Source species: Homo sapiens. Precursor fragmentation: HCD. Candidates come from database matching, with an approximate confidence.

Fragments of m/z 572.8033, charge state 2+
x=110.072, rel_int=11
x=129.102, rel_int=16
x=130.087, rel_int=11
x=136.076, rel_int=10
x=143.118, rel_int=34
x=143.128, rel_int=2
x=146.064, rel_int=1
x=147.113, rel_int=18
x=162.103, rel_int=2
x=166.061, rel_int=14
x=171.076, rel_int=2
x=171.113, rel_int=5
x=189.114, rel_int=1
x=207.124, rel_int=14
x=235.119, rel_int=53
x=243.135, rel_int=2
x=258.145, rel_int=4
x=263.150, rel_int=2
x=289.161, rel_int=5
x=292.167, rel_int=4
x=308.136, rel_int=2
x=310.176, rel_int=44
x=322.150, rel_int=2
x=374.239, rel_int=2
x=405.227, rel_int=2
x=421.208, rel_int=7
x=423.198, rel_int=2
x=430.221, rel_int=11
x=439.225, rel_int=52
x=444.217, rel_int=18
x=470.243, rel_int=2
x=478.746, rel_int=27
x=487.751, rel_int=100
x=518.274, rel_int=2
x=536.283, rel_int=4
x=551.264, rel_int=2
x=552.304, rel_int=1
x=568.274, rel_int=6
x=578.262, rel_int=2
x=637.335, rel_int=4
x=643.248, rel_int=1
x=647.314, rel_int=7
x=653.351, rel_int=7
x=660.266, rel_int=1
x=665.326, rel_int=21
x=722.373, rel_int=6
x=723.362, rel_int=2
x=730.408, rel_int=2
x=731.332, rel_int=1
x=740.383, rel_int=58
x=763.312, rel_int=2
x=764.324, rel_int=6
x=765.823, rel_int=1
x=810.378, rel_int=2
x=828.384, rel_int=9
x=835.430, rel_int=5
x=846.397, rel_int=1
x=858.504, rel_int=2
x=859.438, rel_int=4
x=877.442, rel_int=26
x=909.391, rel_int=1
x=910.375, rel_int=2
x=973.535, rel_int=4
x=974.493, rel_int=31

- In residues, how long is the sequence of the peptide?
  10 residues long.

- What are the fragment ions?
  y1 +K (147.11), y2 +Y (310.18), y4 +LE (552.30), y5 +T (653.35), y6 +S (740.38), y7 +H (877.44), y8 +P (974.49), y8++ (487.75), b2 +GI (171.11), b4 +PH (405.23), b8 (835.43), y1-H2O (129.10), y1-NH3 (130.09), y2-H2O (292.17), y3-H2O (421.21), y6-H2O (722.37), y6-NH3 (723.36), y7-H2O (859.44), y7-H2O++ (430.22), y8-H2O++ (478.75), a2 (143.12), internal-PH-CO (207.12), internal-PH (235.12), internal-LE (243.14), internal-PHS (322.15), internal-PHST (423.20), internal-PHSTL (536.28), internal-PHSTLE (665.33), imm. H (110.07), imm. Y (136.08)

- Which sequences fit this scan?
  GIPHSTLEYK (0.99)

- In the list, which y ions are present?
  y1, y2, y4, y5, y6, y7 and y8.